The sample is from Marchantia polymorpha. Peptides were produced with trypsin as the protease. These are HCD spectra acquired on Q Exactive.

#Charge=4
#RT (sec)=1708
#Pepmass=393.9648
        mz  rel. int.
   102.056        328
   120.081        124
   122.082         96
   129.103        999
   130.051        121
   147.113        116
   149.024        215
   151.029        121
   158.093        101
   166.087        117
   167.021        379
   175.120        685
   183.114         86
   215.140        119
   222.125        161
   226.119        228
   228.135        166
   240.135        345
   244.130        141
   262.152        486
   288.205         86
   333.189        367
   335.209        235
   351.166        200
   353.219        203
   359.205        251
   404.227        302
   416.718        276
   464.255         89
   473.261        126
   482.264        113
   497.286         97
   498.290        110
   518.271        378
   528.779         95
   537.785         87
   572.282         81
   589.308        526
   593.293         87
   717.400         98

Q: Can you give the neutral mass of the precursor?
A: By the relation M = (m/z − 1.00728) × 4, M is 1571.830 Da.

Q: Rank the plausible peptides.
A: QKLEELDKANAASR 99%

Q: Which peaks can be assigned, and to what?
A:
ion	m/z
imm(E)	102.06
y1-17	158.09
y1	175.12
b2-17	240.14
int(DK)	244.13
y2	262.15
y3	333.19
b3-17	353.22
y7^2	359.21
y4	404.23
y8^2	416.72
y9-18^2	464.26
y9^2	473.26
y13^3	482.26
y5	518.27
y10-18^2	528.78
y10^2	537.79
y6-17	572.28
y6	589.31
y11-18^2	593.29
y7	717.40